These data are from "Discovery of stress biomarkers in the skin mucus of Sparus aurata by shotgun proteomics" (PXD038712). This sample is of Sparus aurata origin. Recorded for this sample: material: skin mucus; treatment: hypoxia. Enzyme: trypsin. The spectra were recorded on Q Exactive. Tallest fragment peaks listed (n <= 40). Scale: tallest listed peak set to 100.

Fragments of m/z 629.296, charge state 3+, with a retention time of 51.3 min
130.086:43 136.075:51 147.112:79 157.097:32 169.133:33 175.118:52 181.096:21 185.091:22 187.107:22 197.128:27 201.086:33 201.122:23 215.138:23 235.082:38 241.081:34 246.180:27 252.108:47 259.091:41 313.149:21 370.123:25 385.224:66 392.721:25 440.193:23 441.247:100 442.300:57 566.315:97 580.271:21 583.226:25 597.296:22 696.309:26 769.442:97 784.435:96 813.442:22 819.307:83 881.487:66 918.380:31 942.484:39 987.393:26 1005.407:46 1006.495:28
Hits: {"EEEEEEAAEAPETPVVK": "90%"}
Share of listed intensity explained: 28%
Bonds covered: 5 of 16
Taxon: Sparus aurata
Peptide ends: one end was not made by the enzyme
Order not fixed by the main ion series: E3-A10, P11-T13, P14-V15
Ion assignments:
130.086 43 y1-NH3
136.075 51 ?
147.112 79 y1
157.097 32 ?
169.133 33 ?
175.118 52 ?
181.096 21 ?
185.091 22 ?
187.107 22 ?
197.128 27 ?
201.086 33 ?
201.122 23 ?
215.138 23 ?
235.082 38 ?
241.081 34 b2-H2O
246.180 27 y2
252.108 47 ?
259.091 41 b2
313.149 21 ?
370.123 25 b3-H2O
385.224 66 y7++
392.721 25 ?
440.193 23 ?
441.247 100 ?
442.300 57 y4
566.315 97 ?
580.271 21 ?
583.226 25 ?
597.296 22 ?
696.309 26 ?
769.442 97 y7
784.435 96 ?
813.442 22 ?
819.307 83 ?
881.487 66 ?
918.380 31 ?
942.484 39 ?
987.393 26 ?
1005.407 46 ?
1006.495 28 ?